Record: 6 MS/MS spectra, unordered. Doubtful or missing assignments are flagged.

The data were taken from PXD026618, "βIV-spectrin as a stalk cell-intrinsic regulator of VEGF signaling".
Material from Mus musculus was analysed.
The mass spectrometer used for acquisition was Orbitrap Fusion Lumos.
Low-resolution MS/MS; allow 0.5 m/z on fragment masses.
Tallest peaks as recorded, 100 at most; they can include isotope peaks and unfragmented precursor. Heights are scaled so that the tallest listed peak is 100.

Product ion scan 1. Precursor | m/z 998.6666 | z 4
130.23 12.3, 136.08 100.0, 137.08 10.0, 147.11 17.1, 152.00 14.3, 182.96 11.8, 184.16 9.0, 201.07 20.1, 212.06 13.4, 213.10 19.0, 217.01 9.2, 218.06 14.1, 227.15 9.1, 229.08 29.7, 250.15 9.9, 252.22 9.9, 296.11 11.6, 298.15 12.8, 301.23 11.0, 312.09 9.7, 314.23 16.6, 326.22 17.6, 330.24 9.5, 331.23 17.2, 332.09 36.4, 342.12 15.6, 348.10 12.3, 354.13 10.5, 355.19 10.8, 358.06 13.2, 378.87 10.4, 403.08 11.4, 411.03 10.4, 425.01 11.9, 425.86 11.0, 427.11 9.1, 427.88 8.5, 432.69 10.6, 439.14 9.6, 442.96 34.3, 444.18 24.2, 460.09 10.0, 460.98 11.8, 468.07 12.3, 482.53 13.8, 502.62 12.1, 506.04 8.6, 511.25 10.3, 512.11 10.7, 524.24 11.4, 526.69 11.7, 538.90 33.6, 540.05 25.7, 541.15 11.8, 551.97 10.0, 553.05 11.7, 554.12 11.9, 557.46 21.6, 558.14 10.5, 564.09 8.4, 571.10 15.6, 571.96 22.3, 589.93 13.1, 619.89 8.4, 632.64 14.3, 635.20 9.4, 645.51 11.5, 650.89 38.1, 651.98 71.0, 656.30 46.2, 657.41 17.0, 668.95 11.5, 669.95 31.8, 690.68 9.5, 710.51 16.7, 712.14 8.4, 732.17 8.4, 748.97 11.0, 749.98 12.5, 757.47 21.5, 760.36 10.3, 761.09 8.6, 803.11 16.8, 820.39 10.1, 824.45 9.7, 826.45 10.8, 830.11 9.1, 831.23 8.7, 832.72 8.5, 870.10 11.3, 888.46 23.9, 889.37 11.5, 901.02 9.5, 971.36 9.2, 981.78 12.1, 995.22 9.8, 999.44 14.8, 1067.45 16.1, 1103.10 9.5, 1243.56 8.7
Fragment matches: none
Putative peptide: no reliable match
Measured neutral mass: 3990.637 Da

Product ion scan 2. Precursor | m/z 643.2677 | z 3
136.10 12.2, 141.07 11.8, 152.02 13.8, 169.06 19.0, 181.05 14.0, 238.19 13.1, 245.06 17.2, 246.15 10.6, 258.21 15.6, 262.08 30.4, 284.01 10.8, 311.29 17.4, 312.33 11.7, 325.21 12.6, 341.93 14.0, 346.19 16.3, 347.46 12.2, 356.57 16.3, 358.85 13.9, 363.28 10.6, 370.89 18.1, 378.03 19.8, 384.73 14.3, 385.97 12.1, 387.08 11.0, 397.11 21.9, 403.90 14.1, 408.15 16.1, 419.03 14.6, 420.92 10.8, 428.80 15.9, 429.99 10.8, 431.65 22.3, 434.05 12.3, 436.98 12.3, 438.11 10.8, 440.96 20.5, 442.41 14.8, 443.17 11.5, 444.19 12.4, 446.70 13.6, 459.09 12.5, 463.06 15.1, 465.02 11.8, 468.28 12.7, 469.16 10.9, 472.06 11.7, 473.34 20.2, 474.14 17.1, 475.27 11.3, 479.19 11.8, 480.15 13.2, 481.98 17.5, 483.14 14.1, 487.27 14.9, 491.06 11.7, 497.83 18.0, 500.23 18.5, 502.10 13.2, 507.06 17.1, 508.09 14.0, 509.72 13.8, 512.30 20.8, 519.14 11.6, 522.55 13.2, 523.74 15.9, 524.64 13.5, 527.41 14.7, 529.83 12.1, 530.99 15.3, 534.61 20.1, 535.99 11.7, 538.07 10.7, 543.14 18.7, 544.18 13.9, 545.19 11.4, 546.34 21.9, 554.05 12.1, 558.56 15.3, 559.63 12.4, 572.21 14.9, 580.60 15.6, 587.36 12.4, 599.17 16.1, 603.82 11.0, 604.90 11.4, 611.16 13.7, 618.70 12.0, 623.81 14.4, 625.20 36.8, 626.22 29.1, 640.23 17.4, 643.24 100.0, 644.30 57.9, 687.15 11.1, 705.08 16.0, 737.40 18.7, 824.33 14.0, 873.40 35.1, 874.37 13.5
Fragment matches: none
Putative peptide: not identified
Measured neutral mass: 1926.781 Da

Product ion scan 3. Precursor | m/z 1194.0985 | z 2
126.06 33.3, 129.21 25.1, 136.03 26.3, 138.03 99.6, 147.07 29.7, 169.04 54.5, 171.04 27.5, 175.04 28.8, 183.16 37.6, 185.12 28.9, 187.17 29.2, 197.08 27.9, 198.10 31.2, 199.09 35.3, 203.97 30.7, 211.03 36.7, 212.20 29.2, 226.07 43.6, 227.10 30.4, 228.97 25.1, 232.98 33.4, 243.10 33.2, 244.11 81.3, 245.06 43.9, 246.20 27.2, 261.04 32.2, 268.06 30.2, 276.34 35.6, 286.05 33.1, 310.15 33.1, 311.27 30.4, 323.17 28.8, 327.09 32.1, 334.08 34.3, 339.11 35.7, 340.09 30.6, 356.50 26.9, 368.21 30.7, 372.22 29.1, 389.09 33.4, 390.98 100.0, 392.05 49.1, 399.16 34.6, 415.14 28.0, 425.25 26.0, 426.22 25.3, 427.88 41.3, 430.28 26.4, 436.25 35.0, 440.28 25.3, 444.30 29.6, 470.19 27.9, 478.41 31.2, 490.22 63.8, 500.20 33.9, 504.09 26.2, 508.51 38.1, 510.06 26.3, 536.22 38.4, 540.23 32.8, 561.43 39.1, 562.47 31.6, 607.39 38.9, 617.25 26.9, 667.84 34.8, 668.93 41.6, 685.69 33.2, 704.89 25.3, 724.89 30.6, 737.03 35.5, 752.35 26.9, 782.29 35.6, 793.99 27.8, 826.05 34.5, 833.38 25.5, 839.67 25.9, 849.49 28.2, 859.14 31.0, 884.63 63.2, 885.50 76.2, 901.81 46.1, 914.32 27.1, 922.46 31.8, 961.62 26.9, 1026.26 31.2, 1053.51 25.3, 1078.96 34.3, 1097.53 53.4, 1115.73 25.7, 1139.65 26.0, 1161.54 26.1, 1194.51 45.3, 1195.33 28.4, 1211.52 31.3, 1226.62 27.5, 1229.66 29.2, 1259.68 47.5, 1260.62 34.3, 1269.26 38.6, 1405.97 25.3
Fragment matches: {"147.07": "y1 +K", "276.34": "y2 +E", "389.09": "y3 +L", "490.22": "y4 +T", "561.43": "y5 +A", "884.63": "y8 +PLL", "244.11": "b2 +DQ", "390.98": "b3 +M[Oxidation]", "504.09": "b4 +L", "1161.54": "b10", "129.21": "y1-H2O", "372.22": "y3-NH3", "226.07": "b2-H2O"}
Putative peptide: DQM[Oxidation]LQVQNSTEPDPLLATLEK picked at isotope +1
How sure: firm
Molecular formula: C101H168N26O38S | From protein: Serine/threonine-protein phosphatase 6 regulatory subunit 3 (Ppp6r3, Q922D4) | Measured neutral mass: 2386.182 Da (M+1 peak)

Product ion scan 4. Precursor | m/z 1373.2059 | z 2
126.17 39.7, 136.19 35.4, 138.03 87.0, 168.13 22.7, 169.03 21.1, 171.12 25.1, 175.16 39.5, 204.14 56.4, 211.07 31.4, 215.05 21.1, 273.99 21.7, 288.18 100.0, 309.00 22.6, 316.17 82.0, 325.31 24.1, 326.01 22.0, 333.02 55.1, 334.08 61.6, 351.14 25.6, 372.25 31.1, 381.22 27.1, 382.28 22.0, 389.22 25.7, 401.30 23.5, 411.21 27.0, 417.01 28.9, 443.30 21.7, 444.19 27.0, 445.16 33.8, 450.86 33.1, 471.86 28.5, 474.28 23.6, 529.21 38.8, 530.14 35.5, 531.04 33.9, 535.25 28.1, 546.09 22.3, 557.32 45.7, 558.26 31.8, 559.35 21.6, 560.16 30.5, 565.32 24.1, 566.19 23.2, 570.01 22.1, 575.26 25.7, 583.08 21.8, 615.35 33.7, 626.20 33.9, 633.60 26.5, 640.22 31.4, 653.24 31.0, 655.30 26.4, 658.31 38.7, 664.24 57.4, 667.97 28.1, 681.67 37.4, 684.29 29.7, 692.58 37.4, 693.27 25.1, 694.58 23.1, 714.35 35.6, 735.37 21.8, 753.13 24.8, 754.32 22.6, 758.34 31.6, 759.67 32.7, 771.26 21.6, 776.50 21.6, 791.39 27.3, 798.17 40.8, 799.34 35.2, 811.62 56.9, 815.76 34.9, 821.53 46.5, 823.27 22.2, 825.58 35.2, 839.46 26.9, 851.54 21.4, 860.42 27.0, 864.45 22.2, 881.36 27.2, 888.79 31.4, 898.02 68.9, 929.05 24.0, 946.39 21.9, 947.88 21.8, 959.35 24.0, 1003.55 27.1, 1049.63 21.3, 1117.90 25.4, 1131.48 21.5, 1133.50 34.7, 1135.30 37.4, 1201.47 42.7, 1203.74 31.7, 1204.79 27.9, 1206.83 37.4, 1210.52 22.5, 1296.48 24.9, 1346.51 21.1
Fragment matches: none
Putative peptide: not identified
Measured neutral mass: 2744.397 Da

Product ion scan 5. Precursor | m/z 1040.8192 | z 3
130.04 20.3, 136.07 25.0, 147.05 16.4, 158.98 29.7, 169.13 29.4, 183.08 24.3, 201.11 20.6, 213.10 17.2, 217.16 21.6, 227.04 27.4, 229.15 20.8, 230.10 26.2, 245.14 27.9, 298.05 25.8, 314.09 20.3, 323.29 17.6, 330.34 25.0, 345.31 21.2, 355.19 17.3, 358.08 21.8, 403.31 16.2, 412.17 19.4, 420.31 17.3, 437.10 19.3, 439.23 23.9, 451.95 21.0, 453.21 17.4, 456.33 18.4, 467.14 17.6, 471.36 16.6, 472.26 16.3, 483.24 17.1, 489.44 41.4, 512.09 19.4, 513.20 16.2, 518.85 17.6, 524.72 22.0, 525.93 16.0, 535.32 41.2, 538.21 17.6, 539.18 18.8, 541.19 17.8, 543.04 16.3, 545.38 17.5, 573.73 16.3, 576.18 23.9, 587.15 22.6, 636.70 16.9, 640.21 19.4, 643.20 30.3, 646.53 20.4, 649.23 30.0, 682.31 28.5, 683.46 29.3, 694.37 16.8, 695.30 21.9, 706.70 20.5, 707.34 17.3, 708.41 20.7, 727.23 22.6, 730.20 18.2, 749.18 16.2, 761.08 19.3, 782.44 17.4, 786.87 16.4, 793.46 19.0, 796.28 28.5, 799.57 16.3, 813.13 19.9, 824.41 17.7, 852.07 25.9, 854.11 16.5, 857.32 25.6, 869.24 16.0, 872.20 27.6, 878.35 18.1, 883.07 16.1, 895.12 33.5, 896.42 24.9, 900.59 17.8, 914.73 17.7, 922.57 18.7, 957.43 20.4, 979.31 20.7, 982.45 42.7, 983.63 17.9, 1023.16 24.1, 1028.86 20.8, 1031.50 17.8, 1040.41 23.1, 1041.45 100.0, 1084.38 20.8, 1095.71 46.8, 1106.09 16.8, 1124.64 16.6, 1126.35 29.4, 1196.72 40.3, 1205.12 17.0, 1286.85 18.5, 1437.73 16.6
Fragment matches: none
Putative peptide: unknown
Measured neutral mass: 3119.436 Da

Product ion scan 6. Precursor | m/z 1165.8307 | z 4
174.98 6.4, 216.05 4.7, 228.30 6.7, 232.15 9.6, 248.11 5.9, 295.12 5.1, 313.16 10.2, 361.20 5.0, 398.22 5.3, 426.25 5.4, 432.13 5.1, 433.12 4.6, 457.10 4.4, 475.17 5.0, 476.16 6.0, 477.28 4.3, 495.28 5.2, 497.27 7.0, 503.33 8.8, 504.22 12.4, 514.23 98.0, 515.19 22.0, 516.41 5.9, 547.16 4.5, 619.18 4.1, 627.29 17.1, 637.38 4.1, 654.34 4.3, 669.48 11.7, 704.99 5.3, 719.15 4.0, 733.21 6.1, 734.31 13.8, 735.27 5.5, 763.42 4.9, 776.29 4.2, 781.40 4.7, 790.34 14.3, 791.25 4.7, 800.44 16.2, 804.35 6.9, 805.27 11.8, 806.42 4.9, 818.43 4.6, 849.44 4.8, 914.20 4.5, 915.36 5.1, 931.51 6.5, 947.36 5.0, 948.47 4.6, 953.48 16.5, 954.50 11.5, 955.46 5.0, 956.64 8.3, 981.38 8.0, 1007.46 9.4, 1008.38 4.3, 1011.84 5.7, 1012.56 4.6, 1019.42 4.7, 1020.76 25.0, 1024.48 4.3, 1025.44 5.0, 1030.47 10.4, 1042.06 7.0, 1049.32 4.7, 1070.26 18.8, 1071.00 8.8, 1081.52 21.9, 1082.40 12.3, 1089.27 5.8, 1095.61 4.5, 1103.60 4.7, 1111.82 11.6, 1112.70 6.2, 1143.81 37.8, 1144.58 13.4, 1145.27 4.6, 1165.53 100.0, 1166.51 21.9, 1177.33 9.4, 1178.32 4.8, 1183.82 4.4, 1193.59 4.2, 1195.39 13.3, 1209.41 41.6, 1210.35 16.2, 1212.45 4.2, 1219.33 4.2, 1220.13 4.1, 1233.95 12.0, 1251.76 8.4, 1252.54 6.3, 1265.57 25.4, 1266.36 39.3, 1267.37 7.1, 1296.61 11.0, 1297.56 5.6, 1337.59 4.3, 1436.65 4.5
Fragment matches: {"174.98": "y1 +R", "232.15": "y2 +G", "514.23": "y5 +PGQ", "627.29": "y6 +I", "790.34": "y7 +Y", "953.48": "y8 +Y", "1024.48": "y9 +A", "1081.52": "y10 +G", "1296.61": "y12 +SQ", "457.10": "b5", "313.16": "b7++ +PA", "781.40": "b8 +R", "1103.60": "b12", "1337.59": "b14 +PH", "669.48": "b14++", "956.64": "b20++", "1020.76": "b21++ +Q", "1070.26": "b22++ +V", "1143.81": "b23++ +M[Oxidation]", "1265.57": "b25++ +MI", "1007.46": "y9-NH3", "763.42": "b8-H2O", "1209.41": "y11 or b24++", "515.19": "y5 isotope", "791.25": "y7 isotope", "954.50": "y8 isotope", "1008.38": "y9-NH3 isotope", "1082.40": "y10 isotope", "1297.56": "y12 isotope"}
Putative peptide: VQSAAPARPGPAPHVYPAGSQVM[Oxidation]MIPSQISYSASQGAYYIPGQGR picked at isotope +1
How sure: tentative
Could also be: VQSAAPARPGPAPHVYPAGSQVMM[Oxidation]IPSQISYSASQGAYYIPGQGR picked at isotope +1, tentative
The doubt is over which residue is modified.
From protein: Eukaryotic translation initiation factor 4 gamma 1 (Eif4g1, Q6NZJ6) | Measured neutral mass: 4659.294 Da (M+1 peak)